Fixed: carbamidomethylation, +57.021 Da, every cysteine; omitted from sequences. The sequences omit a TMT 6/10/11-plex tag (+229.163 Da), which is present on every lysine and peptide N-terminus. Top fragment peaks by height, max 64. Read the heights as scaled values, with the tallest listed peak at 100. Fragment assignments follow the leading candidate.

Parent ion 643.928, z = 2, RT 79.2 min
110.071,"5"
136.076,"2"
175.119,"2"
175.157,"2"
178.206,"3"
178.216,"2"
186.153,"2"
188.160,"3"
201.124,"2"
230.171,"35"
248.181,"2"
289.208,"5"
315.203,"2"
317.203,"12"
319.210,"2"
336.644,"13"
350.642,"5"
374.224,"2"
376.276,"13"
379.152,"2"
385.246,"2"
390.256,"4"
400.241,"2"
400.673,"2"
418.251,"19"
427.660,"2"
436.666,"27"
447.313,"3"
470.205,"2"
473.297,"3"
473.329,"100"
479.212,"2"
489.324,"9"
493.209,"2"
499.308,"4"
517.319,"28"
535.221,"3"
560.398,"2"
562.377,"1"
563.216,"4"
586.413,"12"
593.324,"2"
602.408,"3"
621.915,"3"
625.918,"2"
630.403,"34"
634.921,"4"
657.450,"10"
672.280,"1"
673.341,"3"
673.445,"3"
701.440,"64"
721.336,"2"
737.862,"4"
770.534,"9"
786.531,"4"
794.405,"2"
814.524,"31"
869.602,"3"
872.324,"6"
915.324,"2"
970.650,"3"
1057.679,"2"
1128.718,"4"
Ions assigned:
m/z 201.124: int TV
m/z 230.171: intact tag
m/z 289.208: a1
m/z 317.203: b1
m/z 376.276: y1
m/z 385.246: int TVLA
m/z 390.256: a2
m/z 400.241: b2-H2O
m/z 418.251: b2
m/z 473.329: y2
m/z 489.324: a3
m/z 499.308: b3-H2O
m/z 517.319: b3
m/z 586.413: y3
m/z 602.408: a4
m/z 630.403: b4
m/z 634.921: p-H2O++
m/z 657.450: y4
m/z 673.445: a5
m/z 701.440: b5
m/z 770.534: y5
m/z 786.531: a6
m/z 814.524: b6
m/z 869.602: y6
m/z 970.650: y7
Proposed sequence: STVLAIPK
Reliability: 99%
Formula: C54[13C]8H109N11[15N]2O15
Calculated monoisotopic mass: 1285.8375 Da
Bonds covered: 7 of 7
Taxon: Felis catus
Measured neutral mass: 1285.841 Da
Stretches of unproven order: none

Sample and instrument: Taxonomy: Felis catus. The study sought serum protein biomarkers for early detection of chronic kidney disease in domestic cats. Serum from cats with chronic kidney disease and healthy control cats was profiled by shotgun proteomics in two independent cohorts. The digesting enzyme was trypsin. MS instrument: Orbitrap Fusion Lumos.